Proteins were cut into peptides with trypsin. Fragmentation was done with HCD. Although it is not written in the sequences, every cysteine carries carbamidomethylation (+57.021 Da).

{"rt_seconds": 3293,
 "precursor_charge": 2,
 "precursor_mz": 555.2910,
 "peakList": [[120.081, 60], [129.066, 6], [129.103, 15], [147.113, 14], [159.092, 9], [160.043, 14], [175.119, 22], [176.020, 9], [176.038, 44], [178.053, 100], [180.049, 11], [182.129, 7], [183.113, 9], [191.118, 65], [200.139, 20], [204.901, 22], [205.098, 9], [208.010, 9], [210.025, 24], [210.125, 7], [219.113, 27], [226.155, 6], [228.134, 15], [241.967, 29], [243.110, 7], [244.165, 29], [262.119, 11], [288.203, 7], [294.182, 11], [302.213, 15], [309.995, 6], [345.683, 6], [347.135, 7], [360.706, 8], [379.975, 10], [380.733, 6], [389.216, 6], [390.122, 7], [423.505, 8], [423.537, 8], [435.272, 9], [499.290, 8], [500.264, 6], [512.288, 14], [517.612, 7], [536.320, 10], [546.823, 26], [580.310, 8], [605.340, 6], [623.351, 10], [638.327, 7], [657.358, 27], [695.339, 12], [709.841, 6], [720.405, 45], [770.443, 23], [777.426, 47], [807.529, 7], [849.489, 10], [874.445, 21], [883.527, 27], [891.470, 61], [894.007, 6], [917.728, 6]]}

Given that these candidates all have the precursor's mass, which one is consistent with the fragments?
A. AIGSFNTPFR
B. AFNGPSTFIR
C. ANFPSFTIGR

The peptide is AFNGPSTFIR (B). Ion matches (b and y): 1 for A, 11 for B and 3 for C.

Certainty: 99%
Marked peaks:
- 120.081: imm. F
- 175.119: y1
- 191.118: a2
- 219.113: b2
- 288.203: y2
- 360.706: y6^2+
- 389.216: y7^2+
- 435.272: y3
- 536.320: y4
- 605.340: y5-18
- 623.351: y5
- 720.405: y6
- 777.426: y7
- 874.445: y8-17
- 891.470: y8